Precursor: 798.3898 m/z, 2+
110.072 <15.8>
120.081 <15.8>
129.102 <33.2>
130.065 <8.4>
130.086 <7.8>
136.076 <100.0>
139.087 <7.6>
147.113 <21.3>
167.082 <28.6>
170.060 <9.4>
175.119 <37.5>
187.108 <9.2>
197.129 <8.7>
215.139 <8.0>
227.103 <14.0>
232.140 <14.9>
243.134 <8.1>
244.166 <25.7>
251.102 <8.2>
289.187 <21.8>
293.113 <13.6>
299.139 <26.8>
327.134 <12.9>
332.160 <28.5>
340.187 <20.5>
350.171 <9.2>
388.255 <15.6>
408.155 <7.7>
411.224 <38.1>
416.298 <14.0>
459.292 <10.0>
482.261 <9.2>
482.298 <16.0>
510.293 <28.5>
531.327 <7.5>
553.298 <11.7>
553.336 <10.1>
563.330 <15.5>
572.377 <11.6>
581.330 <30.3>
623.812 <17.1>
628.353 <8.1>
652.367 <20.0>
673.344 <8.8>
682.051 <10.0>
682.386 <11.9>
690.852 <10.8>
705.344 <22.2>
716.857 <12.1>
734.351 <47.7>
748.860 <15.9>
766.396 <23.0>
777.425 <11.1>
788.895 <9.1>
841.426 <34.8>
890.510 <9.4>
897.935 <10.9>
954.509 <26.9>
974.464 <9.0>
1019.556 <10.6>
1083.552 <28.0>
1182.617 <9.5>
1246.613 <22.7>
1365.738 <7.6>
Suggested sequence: VSYYEIYM(ox)DKIR, confident
Modified residues: oxidation on M8 | Elemental formula: C73H110N16O22S | Precursor error: -3.2 ppm | Matched intensity: 40% | Backbone bonds with an ion: 9 of 11 | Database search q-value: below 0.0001 | Neutral mass: 1594.765 Da
Fragment matches: [(136.076, "Imm-Y"), (175.119, "y1"), (187.108, "b2"), (332.160, "b3-H2O"), (350.171, "b3"), (416.298, "y3"), (531.327, "y4"), (623.812, "y9++"), (673.344, "y10-CH4SO++"), (705.344, "y10++"), (716.857, "y11-CH4SO++"), (748.860, "y11++"), (766.396, "p-CH4SO++"), (777.425, "y6-CH4SO"), (841.426, "y6"), (890.510, "y7-CH4SO"), (954.509, "y7"), (1019.556, "y8-CH4SO"), (1083.552, "y8"), (1182.617, "y9-CH4SO"), (1246.613, "y9")]

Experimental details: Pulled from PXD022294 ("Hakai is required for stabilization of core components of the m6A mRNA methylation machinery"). The sample analysed here came from Drosophila melanogaster. Sample details: strain: S2R+; material: cells; genotype: control knockdown (lacZ dsRNA). The enzyme used for digestion was trypsin. The measurements used Q Exactive Plus as the mass spectrometer and HCD for fragmentation.